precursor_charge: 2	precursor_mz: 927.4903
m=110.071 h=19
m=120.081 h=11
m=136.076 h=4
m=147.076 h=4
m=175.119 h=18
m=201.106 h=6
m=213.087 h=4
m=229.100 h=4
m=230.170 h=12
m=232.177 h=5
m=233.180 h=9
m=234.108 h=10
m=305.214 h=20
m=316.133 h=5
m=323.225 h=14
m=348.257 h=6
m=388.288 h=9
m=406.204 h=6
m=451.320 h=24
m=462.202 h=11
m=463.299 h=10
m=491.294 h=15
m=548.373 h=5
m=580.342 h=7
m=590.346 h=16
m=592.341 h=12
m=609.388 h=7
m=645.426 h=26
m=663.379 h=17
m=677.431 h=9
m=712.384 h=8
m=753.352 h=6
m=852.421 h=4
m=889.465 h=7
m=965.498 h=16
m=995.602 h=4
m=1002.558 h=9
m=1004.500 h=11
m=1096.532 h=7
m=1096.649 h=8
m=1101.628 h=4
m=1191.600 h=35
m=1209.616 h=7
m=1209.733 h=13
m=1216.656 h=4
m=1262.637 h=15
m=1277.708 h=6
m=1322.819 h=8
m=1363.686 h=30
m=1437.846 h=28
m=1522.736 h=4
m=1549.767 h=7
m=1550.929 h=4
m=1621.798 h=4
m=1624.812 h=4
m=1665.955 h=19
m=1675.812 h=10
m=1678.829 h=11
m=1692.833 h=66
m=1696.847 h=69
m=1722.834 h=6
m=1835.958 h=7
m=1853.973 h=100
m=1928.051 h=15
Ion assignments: Imm-F at 120.08; y1+ at 175.12; whole tag at 305.21; a1+ at 463.30; b1+ at 491.29; b2+ at 592.34; b3+ at 663.38; y6+ at 753.35; y7+ at 852.42; b5+ at 889.47; y8+ at 965.50; b6+ at 1002.56; b7+ at 1101.63; y10+ at 1191.60; y11+ at 1262.64; y12+ at 1363.69; precursor+ at 1853.97
Candidate: (tmtpro)-WTAPELVTSFQDR (0.99)
Modifications: a TMTpro tag on the N-terminus
Error: +0.9 ppm
Matched intensity: 37%
Bond coverage: 7 of 12
Observed mass: 1852.966 Da
Residues the ladder does not order: P4-E5, T8-D12

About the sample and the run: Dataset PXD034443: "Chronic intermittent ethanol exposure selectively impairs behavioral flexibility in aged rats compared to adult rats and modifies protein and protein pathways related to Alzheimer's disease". The sample was sourced from Rattus norvegicus. Experimental condition: material: hippocampus; time: aged (70 weeks old at start); tmt mix: ethanol gavage and water gavage rats; fraction: 17. Digestion of the proteins employed trypsin. Instrument used: Q Exactive HF.